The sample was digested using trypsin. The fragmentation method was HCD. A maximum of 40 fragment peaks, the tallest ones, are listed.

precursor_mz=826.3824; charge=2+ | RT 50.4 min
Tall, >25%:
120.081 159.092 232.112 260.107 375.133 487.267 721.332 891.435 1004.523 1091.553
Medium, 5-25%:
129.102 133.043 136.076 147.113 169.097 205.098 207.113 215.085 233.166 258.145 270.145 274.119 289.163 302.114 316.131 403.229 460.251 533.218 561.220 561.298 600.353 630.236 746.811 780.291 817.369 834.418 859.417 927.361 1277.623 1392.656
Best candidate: C[+57.0215]VDWSIGLC[+57.0215]TGGAQK (99%)
Formula: C69H110N20O23S2
Calculated monoisotopic mass: 1650.7494 Da
Explained intensity: 75%
Backbone bonds with an ion: 11 of 14
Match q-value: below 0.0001
Order not shown by the fragments: C1-V2, G12-Q14
Peak identities: y1-H2O at 129.102, a1 at 133.043, y1 at 147.113, immonium W at 159.092, a2 at 232.112, y2-NH3 at 258.145, b2 at 260.107, internal WS at 274.119, internal DW at 302.114, b3 at 375.133, y4 at 403.229, y5 at 460.251, a4 at 533.218, b4 at 561.220, y6 at 561.298, b5-H2O at 630.236, y7 at 721.332, precursor-H2O(2+) at 817.369, y8 at 834.418, y9 at 891.435, y10 at 1004.523, y11 at 1091.553, y12 at 1277.623, y13 at 1392.656